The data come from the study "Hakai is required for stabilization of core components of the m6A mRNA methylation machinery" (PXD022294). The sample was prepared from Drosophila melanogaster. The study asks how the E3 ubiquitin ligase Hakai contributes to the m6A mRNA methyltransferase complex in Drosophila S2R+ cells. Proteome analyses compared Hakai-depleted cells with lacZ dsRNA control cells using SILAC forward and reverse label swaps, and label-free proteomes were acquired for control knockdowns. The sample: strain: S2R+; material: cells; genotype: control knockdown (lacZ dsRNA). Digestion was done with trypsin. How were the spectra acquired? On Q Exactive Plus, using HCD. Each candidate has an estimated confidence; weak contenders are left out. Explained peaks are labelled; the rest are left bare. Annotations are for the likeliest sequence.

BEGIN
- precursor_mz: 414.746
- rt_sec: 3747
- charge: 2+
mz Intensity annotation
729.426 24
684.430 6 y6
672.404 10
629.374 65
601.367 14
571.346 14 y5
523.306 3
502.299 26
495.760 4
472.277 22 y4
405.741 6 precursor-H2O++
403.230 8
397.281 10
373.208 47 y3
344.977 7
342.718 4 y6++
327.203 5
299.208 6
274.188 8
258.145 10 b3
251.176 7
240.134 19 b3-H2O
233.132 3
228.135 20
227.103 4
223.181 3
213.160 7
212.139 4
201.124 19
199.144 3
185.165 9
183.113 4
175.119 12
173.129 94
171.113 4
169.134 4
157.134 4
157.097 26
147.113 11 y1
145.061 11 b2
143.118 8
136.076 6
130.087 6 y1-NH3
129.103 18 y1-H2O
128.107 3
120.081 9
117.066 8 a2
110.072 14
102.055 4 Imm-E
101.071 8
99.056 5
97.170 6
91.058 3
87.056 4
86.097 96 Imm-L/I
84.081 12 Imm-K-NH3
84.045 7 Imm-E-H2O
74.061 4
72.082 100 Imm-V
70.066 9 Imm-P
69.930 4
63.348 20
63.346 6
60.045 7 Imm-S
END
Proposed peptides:
1) GSLVVPEK [near certain]
Mods: none
Elemental formula: C37H65N9O12
Neutral mass: 827.477 Da
Residues whose order the peaks leave open: G1-S2, P6-E7